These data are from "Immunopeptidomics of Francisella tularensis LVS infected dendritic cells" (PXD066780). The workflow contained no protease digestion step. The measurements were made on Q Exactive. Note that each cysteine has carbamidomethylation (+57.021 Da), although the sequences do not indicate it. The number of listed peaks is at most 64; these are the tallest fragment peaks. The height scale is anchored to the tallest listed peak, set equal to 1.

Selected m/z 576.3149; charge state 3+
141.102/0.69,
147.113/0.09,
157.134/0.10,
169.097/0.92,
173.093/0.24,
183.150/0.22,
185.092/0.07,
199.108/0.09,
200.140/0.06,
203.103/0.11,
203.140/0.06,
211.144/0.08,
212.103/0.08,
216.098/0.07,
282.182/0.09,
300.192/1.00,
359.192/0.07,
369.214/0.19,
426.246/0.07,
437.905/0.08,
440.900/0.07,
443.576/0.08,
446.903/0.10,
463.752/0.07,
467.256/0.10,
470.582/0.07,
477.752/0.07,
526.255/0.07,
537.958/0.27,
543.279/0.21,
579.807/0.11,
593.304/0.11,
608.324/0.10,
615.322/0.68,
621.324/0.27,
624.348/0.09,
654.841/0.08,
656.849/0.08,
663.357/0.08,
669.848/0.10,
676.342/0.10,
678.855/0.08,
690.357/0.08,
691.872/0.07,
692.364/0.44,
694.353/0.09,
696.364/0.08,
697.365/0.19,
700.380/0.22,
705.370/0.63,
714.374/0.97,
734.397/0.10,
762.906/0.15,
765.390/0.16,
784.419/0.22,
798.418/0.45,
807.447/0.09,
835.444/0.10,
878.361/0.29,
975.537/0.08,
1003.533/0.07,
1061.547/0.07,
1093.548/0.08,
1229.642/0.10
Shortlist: {"APISSHTAPRPNPTPAL": 0.99}
Calculated monoisotopic mass: 1725.9162 Da
Source protein: Tyrosine-protein phosphatase non-receptor type 23 (Ptpn23, Q6PB44)
Explained peaks: y2 at 203.140, y3 at 300.192, b2 at 169.097, b3 at 282.182, b4 at 369.214, b6 at 593.304, b7 at 694.353, b8 at 765.390, b12 at 1229.642, b12(2+) at 615.322, b14(2+) at 714.374, b15(2+) at 762.906, b16(2+) at 798.418, y7-17 at 692.364, b7-18 at 676.342, b13-18(2+) at 654.841, b14-18(2+) at 705.370, a2 at 141.102, int TA at 173.093, int PI-28 at 183.150, int PT at 199.108, int PI at 211.144, int PN at 212.103, int TAPR at 426.246, int PRPNPT at 663.357